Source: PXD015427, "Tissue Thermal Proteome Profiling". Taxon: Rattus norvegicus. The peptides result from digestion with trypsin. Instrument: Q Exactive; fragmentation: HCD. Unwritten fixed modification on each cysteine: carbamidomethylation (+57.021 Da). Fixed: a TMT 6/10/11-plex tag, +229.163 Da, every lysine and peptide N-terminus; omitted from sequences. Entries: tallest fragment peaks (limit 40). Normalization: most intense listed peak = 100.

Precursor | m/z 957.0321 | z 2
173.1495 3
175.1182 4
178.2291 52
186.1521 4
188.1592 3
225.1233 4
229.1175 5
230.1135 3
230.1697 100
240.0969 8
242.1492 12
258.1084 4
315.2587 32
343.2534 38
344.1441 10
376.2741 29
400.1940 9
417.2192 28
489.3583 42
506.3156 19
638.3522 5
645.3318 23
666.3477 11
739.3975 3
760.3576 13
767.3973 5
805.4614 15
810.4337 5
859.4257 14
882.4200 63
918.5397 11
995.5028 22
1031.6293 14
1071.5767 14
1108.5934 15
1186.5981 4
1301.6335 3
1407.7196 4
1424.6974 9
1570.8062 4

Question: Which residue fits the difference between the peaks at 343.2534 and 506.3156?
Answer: The gap comes to 163.0622. The residue that fits is tyrosine (Y), residue mass 163.0633.

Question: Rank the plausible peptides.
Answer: IYCTDLLSNDLK
ID confidence: good
Lower-ranked matches: none close

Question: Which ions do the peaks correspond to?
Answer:
m/z 376.27: y_1
m/z 489.36: y_2
m/z 805.46: y_5
m/z 918.54: y_6
m/z 1031.63: y_7
m/z 1407.72: y_10
m/z 1570.81: y_11
m/z 343.25: b_1
m/z 506.32: b_2
m/z 666.35: b_3
m/z 767.40: b_4
m/z 882.42: b_5
m/z 995.50: b_6
m/z 1108.59: b_7
m/z 1424.70: b_10
m/z 315.26: a_1
m/z 638.35: a_3
m/z 739.40: a_4
m/z 229.12: int DL
m/z 230.17: tag ion

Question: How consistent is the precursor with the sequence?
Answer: Against the calculated m/z of 957.0263, the error is +6.0 ppm.

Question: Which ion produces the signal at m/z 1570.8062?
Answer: m/z 1570.8062 represents y_11, namely the last 11 residues (YCTDLLSNDLK), charge 1+.

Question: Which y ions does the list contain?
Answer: y1, y2, y5, y6, y7, y10 and y11.

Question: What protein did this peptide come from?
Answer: Sperm acrosome membrane-associated protein 3 (Spaca3, F1M6E7), residues 112 to 123.